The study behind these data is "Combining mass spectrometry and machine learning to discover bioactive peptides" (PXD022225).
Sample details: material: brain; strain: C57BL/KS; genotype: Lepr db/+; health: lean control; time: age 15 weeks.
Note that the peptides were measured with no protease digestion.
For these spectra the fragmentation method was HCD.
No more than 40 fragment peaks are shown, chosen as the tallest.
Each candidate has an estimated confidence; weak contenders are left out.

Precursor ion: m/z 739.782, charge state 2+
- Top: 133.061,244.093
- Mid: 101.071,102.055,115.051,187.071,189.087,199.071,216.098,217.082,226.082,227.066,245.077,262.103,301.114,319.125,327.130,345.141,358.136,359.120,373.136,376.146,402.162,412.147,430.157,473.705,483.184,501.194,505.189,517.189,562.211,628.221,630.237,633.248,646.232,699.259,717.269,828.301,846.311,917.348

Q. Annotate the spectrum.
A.
101.071,imm. Q
102.055,imm. E
115.051,y1-H2O
133.061,y1
187.071,internal GE
189.087,a2
199.071,b2-H2O
217.082,b2
244.093,y2-H2O
245.077,y2-NH3
262.103,y2
301.114,y3-H2O
319.125,y3
327.130,b3-H2O
345.141,b3
358.136,y4-H2O
359.120,y4-NH3
373.136,internal GDEA
376.146,y4
402.162,b4
430.157,internal QGDE
505.189,y5
517.189,b5
562.211,y6
628.221,b6-H2O
633.248,y7
646.232,b6
699.259,b7-H2O
717.269,b7
828.301,b8-H2O
846.311,b8
917.348,b9

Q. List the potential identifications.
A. DTQGDEAEAGEGGEN
Assignment confidence: high
Not ruled out: none

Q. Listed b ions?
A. b2, b3, b4, b5, b6, b7, b8 and b9.